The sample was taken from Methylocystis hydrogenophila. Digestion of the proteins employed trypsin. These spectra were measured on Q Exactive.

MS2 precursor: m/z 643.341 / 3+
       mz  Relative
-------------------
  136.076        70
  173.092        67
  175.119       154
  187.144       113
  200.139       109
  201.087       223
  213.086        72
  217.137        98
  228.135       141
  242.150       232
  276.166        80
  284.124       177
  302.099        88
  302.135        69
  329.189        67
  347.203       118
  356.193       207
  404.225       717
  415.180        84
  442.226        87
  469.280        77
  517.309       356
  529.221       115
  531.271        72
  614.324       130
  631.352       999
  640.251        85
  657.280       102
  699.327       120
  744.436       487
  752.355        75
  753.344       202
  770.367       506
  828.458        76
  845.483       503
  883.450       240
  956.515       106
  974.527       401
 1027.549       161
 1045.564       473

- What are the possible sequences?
  IQNIDDAIAETLNLGATR
How sure: firm, 99%

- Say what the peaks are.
  173.092 -> AT internal; 175.119 -> y1; 200.139 -> NI-CO internal; 201.087 -> AE internal; 228.135 -> NI internal; 242.150 -> b2; 276.166 -> y2; 284.124 -> AET-H2O internal; 302.099 -> DDA internal; 302.135 -> AET internal; 329.189 -> y3-H2O; 347.203 -> y3; 356.193 -> b3; 404.225 -> y4; 415.180 -> IDDA internal; 469.280 -> b4; 517.309 -> y5; 614.324 -> y6-NH3; 631.352 -> y6; 699.327 -> b6; 744.436 -> y7; 752.355 -> b7-H2O; 753.344 -> b7-NH3; 770.367 -> b7; 828.458 -> y8-NH3; 845.483 -> y8; 883.450 -> b8; 956.515 -> y9-H2O; 974.527 -> y9; 1027.549 -> y10-H2O; 1045.564 -> y10

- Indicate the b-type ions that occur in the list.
  b2, b3, b4, b6, b7 and b8.

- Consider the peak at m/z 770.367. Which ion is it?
  You are looking at b7 at m/z 770.367, which corresponds to the first 7 residues (IQNIDDA), charge 1+.

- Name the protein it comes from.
  Probable periplasmic serine endoprotease DegP-like (F7D13_16160, A0ABX6EM27, Methylocystis rosea), residues 284 to 301; it is shared, with other genes numbering 1.